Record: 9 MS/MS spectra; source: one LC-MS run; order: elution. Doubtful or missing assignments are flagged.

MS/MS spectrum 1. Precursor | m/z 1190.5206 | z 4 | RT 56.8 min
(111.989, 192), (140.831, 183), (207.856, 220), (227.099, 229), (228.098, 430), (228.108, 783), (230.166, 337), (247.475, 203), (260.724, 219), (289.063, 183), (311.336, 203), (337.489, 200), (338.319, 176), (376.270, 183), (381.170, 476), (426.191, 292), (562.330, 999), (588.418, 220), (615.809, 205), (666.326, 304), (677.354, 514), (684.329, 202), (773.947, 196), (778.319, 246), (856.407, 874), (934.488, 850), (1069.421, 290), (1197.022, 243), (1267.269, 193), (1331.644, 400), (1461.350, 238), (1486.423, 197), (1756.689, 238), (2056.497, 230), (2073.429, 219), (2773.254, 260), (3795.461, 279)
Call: none found

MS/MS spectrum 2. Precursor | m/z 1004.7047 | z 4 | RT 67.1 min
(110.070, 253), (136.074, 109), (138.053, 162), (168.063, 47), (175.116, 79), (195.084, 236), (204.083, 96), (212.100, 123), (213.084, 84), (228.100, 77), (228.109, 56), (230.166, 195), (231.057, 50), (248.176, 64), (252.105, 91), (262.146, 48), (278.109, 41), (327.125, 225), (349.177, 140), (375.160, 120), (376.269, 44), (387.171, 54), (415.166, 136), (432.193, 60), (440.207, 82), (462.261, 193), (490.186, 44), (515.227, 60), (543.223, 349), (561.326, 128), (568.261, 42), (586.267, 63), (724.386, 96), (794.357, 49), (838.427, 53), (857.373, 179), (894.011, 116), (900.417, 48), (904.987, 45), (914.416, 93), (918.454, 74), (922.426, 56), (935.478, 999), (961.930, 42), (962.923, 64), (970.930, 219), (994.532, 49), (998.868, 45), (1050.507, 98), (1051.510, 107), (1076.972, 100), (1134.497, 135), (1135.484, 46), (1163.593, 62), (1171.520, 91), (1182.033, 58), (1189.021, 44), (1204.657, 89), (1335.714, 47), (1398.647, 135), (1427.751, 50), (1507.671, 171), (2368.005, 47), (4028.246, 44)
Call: none found

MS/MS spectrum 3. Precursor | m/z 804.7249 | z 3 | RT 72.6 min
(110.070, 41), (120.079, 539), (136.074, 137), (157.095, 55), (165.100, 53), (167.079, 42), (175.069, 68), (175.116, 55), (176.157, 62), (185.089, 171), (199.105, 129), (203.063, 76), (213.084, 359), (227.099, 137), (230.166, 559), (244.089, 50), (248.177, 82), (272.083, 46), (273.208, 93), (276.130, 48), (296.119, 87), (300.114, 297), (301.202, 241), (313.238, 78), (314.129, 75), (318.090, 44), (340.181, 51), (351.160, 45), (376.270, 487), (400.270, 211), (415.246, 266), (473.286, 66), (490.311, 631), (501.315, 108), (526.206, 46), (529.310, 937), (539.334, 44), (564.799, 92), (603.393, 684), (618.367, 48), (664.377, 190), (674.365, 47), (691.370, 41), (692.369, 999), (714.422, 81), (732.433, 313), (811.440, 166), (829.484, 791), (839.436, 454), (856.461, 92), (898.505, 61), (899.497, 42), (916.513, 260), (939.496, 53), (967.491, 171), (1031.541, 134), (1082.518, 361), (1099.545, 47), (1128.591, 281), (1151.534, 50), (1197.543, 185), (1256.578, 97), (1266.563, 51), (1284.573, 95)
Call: no peptide assigned

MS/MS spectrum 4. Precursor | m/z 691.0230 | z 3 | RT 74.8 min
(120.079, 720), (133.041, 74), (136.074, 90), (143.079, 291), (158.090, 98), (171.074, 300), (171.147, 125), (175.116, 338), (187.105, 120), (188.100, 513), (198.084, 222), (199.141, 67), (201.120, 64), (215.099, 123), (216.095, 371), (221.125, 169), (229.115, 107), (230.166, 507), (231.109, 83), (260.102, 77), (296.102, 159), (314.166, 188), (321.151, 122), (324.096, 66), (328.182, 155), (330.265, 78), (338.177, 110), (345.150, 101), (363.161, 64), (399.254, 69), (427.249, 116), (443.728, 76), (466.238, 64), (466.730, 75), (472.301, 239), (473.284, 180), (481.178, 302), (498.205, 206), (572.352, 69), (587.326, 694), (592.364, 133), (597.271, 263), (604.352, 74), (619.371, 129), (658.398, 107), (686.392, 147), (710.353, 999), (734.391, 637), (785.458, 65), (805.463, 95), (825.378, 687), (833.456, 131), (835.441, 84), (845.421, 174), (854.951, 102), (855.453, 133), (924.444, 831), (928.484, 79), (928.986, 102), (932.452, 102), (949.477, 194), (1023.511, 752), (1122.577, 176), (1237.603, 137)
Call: unknown

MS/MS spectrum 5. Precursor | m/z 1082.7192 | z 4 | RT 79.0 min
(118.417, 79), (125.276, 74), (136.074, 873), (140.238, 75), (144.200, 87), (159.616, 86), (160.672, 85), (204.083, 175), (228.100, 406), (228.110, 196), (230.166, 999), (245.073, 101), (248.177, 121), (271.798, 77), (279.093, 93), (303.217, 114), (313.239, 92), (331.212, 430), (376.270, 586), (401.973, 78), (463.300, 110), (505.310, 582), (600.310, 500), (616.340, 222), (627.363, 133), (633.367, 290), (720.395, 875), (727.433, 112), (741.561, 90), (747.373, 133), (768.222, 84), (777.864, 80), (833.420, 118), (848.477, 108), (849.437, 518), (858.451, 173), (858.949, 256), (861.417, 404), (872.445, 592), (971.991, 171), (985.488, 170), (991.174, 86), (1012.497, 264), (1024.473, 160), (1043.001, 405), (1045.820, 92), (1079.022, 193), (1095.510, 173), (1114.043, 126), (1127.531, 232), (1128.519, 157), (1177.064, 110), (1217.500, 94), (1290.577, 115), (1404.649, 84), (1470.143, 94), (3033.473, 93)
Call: [TMT6plex]-DDGM[Oxidation]LSK[TMT6plex]LC[Carbamidomethyl]HSEMC[Carbamidomethyl]RC[Carbamidomethyl]AEENC[Carbamidomethyl]FM[Oxidation]QQSQEK[TMT6plex]
Probability correct: 25%
Next best: [TMT6plex]-DDGM[Oxidation]LSK[TMT6plex]LC[Carbamidomethyl]HSEM[Oxidation]C[Carbamidomethyl]RC[Carbamidomethyl]AEENC[Carbamidomethyl]FMQQSQEK[TMT6plex] 20%; [TMT6plex]-DDGMLSK[TMT6plex]LC[Carbamidomethyl]HSEM[Oxidation]C[Carbamidomethyl]RC[Carbamidomethyl]AEENC[Carbamidomethyl]FM[Oxidation]QQSQEK[TMT6plex] 10%
Peak annotations, taking the likeliest candidate: 230.17 (whole tag), 376.27 (y(1)), 505.31 (y(2)), 616.34 (y(3)-NH3), 633.37 (y(3)), 720.40 (y(4))

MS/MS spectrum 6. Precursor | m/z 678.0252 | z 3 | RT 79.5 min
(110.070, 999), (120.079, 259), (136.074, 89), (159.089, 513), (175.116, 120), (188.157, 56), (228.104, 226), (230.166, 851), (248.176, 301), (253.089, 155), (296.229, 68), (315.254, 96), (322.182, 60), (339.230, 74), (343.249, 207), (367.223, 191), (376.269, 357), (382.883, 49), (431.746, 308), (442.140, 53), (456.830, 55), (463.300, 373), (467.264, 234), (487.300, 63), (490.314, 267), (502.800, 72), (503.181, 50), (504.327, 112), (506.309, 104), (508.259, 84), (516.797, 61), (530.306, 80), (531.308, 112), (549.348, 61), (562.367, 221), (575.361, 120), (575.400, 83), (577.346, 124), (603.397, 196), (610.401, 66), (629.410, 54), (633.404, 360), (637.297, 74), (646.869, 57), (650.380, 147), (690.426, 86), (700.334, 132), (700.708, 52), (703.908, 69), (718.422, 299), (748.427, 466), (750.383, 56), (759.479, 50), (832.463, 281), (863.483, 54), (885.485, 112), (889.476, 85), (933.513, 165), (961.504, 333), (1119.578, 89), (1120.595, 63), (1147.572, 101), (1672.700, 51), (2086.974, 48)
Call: not identified

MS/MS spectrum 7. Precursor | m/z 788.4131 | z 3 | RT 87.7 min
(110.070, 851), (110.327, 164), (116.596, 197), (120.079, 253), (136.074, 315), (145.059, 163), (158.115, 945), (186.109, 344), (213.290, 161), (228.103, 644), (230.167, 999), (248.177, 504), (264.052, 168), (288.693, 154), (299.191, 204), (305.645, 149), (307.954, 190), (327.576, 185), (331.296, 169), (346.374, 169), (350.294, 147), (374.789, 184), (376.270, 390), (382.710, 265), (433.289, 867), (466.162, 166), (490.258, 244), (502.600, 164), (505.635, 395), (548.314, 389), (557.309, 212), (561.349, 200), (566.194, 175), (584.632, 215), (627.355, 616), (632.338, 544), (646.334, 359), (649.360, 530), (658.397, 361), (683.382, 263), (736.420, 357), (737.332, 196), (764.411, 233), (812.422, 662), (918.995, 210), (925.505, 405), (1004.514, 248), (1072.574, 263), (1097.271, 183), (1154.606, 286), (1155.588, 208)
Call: unknown

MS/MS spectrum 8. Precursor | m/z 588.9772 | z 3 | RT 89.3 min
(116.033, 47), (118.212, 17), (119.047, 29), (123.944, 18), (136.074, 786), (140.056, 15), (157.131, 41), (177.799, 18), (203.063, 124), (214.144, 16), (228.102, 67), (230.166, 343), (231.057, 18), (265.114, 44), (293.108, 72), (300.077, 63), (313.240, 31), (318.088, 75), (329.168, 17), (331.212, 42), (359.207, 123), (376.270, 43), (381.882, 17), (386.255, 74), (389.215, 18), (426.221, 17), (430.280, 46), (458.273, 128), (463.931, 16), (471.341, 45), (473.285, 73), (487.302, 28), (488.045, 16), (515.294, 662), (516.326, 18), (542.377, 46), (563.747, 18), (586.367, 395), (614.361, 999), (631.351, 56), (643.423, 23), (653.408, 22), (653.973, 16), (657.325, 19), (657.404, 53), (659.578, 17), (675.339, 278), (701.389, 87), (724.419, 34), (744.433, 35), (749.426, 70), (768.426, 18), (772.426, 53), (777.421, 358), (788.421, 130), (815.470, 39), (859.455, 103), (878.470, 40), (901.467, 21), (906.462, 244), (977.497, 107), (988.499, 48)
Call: unknown

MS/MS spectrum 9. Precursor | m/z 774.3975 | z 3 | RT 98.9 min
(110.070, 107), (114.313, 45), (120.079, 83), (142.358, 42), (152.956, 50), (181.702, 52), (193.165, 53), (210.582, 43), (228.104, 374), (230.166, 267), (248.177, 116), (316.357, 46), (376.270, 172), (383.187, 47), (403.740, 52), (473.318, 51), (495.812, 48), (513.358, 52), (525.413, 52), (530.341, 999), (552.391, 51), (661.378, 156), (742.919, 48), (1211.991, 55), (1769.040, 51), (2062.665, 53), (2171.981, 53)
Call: not identified

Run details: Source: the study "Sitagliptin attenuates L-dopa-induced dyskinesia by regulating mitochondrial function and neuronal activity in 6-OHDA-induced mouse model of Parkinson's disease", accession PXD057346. Derived from Mus musculus. Experimental condition: run type: fraction series; material: striatum; mixed conditions: vehicle + L-dopa and sitagliptin + L-dopa; fraction: fraction 03. Proteins were subjected to digestion with trypsin. Measured on Orbitrap Exploris 240 (HCD).